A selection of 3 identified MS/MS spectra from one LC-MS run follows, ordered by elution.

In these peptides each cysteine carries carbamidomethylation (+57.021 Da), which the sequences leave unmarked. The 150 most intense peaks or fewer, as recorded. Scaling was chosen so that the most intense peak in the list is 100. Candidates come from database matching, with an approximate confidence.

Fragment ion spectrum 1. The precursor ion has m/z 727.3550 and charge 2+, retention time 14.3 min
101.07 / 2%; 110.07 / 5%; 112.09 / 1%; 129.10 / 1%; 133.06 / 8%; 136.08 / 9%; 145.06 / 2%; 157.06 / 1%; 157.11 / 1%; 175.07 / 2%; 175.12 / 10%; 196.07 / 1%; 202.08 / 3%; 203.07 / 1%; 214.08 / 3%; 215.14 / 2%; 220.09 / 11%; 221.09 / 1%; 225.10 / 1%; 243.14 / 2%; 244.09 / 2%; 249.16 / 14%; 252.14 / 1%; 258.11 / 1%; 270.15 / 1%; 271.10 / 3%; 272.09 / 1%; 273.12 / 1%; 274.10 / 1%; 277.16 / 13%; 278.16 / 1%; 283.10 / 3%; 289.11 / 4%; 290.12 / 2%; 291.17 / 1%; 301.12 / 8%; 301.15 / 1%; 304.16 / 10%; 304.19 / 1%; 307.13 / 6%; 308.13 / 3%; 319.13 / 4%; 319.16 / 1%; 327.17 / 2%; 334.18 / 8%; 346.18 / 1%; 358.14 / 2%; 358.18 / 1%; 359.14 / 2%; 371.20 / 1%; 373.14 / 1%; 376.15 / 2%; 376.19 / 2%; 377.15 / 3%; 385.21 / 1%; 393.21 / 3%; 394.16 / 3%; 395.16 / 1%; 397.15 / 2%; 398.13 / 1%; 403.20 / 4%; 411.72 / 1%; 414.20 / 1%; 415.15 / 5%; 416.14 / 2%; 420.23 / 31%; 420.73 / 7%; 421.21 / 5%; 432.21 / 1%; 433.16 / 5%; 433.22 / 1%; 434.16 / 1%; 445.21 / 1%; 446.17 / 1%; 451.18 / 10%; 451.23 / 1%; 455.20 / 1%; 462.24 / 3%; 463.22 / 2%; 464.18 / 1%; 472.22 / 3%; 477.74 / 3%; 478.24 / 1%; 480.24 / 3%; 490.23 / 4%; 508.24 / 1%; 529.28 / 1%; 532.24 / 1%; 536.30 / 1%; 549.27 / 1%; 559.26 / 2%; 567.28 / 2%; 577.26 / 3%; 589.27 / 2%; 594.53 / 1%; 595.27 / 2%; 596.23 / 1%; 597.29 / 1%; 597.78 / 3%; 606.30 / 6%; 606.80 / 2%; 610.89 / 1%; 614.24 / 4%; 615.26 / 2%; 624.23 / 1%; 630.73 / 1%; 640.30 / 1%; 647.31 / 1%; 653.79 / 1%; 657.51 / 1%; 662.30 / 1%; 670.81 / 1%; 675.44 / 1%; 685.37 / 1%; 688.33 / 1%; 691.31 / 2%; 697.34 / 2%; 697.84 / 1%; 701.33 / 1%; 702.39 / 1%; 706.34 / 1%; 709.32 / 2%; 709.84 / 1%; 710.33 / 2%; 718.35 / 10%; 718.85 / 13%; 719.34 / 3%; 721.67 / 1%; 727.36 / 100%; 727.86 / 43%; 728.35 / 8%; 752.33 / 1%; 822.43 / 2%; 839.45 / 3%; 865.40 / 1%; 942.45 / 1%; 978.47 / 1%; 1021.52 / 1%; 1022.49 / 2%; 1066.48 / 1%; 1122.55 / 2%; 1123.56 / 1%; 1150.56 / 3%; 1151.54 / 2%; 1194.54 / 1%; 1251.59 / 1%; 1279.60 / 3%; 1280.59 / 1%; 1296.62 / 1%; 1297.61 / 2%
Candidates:
* LEQEDHLREER [very strong]
Interpreted peaks: imm(Q) 101.07; imm(H) 110.07; imm(R-NH3) 112.09; y1-H2O 157.11; y1 175.12; a2 215.14; b2 243.14; y2 304.16; b3 371.20; int(QED) 373.14; y6-NH3++ 411.72; y6++ 420.23; y6++ isotope 420.73; b7++ 433.22; y7++ 477.74; y7++ isotope 478.24; int(HLRE) 536.30; b9-NH3++ 567.28; y9-H2O++ 597.29; y9-NH3++ 597.78; y9++ 606.30; y9++ isotope 606.80; b5 615.26; b10++ 640.30; y10-NH3++ 662.30; y10++ 670.81; y5-NH3 685.37; y5 702.39; p-H2O++ 718.35; p-NH3++ 718.85; p-NH3++ isotope 719.34; p++ 727.36; p++ isotope 727.86; p++ 2nd isotope 728.35; b6 752.33; y6-NH3 822.43; y6 839.45; b7 865.40; b8 1021.52; y8-NH3 1066.48; a9 1122.55; a9 isotope 1123.56; b9 1150.56; y9-NH3 1194.54; a10 1251.59; b10 1279.60; b10 isotope 1280.59

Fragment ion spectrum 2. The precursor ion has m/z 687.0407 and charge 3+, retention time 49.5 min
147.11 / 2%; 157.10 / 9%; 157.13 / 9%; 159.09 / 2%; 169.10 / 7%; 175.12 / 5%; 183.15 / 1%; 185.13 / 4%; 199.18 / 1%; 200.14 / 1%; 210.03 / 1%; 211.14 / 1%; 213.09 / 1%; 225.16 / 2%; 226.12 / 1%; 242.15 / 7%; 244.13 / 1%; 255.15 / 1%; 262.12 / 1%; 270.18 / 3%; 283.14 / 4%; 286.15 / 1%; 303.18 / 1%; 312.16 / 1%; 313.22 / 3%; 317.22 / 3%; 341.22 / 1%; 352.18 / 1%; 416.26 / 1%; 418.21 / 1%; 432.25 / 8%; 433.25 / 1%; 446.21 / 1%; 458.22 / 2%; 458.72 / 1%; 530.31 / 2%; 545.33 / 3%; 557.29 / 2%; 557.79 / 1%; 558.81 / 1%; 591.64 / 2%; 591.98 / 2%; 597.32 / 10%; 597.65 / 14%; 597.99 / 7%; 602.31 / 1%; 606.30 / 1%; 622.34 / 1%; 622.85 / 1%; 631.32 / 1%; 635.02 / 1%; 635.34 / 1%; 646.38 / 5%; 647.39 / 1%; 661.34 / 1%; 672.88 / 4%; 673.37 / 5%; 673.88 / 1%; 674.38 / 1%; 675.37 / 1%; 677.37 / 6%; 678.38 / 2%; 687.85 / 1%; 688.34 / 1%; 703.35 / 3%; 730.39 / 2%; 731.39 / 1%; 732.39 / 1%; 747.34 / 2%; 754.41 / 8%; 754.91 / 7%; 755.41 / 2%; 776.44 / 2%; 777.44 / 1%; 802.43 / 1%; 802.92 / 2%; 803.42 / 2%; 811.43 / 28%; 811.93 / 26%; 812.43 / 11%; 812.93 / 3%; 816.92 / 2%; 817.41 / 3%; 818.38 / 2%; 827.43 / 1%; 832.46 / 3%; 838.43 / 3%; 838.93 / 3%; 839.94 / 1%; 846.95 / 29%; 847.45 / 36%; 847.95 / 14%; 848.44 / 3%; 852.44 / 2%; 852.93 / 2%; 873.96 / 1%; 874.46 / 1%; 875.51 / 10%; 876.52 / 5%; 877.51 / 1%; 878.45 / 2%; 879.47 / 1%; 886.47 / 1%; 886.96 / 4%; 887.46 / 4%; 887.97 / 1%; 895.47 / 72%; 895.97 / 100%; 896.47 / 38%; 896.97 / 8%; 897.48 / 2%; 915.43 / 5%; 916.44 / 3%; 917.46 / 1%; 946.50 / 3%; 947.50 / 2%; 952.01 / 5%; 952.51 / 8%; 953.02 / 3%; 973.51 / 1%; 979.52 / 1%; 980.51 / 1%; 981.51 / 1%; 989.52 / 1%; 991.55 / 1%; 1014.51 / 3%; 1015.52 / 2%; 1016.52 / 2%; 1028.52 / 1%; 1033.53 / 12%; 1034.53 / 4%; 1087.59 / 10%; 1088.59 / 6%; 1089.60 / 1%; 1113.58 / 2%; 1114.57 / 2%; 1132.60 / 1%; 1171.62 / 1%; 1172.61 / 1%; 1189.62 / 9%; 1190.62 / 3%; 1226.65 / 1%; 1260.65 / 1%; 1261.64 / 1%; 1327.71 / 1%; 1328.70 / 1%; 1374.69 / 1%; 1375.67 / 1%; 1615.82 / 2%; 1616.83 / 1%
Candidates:
* GVLPANYTRPDVVFNLQR [very strong]
Interpreted peaks: b2 157.10; y1 175.12; b3 270.18; int(PAN) 283.14; y2-NH3 286.15; y2 303.18; int(PDV) 312.16; y3 416.26; int(PANY) 446.21; y4 530.31; y15+++ 597.32; y15+++ isotope 597.65; y15+++ 2nd isotope 597.99; y11++ 672.88; y11++ isotope 673.37; y11++ 2nd isotope 673.88; y11++ 3rd isotope 674.38; y5 677.37; y5 isotope 678.38; int(PANYTR) 703.35; y12++ 754.41; y12++ isotope 754.91; y12++ 2nd isotope 755.41; y6 776.44; y6 isotope 777.44; y13-NH3++ 802.92; y13-NH3++ isotope 803.42; y13++ 811.43; y13++ isotope 811.93; y13++ 2nd isotope 812.43; y13++ 3rd isotope 812.93; y14-NH3++ 838.43; y14-NH3++ isotope 838.93; y14++ 846.95; y14++ isotope 847.45; y14++ 2nd isotope 847.95; y7 875.51; y7 isotope 876.52; y7 2nd isotope 877.51; y15-H2O++ 886.47; y15-NH3++ 886.96; y15-NH3++ isotope 887.46; y15-NH3++ 2nd isotope 887.97; y15++ 895.47; y15++ isotope 895.97; y15++ 2nd isotope 896.47; y15++ 3rd isotope 896.97; y16++ 952.01; y16++ isotope 952.51; y16++ 2nd isotope 953.02; y8-NH3 973.51; y9 1087.59; y9 isotope 1088.59; y9 2nd isotope 1089.60; y11-NH3 1327.71

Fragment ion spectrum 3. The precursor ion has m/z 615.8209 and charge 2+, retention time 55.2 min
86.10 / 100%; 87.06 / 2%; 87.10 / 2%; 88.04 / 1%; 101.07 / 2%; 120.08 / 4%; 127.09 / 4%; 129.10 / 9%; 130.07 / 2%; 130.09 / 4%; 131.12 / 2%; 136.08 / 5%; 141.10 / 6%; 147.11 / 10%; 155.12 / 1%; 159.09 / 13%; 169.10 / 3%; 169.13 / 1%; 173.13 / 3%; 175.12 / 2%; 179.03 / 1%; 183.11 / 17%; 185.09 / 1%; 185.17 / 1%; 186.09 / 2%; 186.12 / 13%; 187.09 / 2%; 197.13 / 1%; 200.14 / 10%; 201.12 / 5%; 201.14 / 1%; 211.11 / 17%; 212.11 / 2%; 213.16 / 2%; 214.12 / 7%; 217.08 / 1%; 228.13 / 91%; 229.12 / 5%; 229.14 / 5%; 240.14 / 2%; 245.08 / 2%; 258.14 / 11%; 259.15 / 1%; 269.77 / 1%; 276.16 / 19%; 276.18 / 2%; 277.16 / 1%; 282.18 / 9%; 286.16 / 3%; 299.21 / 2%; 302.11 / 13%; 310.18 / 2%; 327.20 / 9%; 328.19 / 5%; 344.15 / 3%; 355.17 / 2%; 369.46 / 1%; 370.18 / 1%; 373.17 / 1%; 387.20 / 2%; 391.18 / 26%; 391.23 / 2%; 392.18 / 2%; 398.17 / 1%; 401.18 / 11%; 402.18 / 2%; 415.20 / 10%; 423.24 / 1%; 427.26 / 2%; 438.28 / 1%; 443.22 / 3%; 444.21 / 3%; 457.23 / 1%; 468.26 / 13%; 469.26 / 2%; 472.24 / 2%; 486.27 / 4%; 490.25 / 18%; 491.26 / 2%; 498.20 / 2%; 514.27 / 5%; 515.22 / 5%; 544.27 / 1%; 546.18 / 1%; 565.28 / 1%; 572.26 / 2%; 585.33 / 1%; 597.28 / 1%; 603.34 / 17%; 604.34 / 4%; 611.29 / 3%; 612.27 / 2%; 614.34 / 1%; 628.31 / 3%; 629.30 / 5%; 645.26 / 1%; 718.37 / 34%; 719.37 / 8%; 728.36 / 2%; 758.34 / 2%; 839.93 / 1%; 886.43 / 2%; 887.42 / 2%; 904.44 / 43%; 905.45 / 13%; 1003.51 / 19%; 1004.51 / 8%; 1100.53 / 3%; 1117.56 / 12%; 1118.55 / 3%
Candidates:
* INVWDIVDEK [very strong]
Interpreted peaks: imm(L/I) 86.10; imm(N) 87.06; imm(L/I) isotope 87.10; imm(D) 88.04; y1-H2O 129.10; y1-NH3 130.09; y1 147.11; imm(W) 159.09; int(IV-CO) 185.17; int(NV-CO) 186.12; a2 200.14; int(DI-CO) 201.12; a2 isotope 201.14; b2-NH3 211.11; b2-NH3 isotope 212.11; int(IV) 213.16; int(NV) 214.12; int(DE-CO) 217.08; b2 228.13; int(DI) 229.12; b2 isotope 229.14; int(DE) 245.08; y2-H2O 258.14; y2-H2O isotope 259.15; y2 276.16; y2 isotope 277.16; int(VW) 286.16; a3 299.21; int(WD) 302.11; b3-NH3 310.18; b3 327.20; int(DIV) 328.19; int(VDE) 344.15; y3-H2O 373.17; y3 391.18; y3 isotope 392.18; int(VWD) 401.18; int(VWD) isotope 402.18; int(WDI) 415.20; int(DIVD) 443.22; y7-NH3++ 444.21; int(IVDE) 457.23; y4-H2O 472.24; y4 490.25; y4 isotope 491.26; int(VWDI) 514.27; y5 603.34; y5 isotope 604.34; b5-NH3 611.29; b5 628.31; y6 718.37; y6 isotope 719.37; y7-H2O 886.43; y7-NH3 887.42; y7 904.44; y7 isotope 905.45; y8 1003.51; y8 isotope 1004.51; y9-NH3 1100.53; y9 1117.56; y9 isotope 1118.55

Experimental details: Source species: Fusarium graminearum. Stress granule-enriched fraction separated by SDS-PAGE; bands excised and trypsin digested; EASY-nLC-1000 with PepMap C18, 90 min gradient; Q Exactive, positive mode, data-dependent top-10 HCD. Conditions of this sample: extract: stress granule-enriched fraction. The protease here was trypsin. Spectra were acquired on Q Exactive.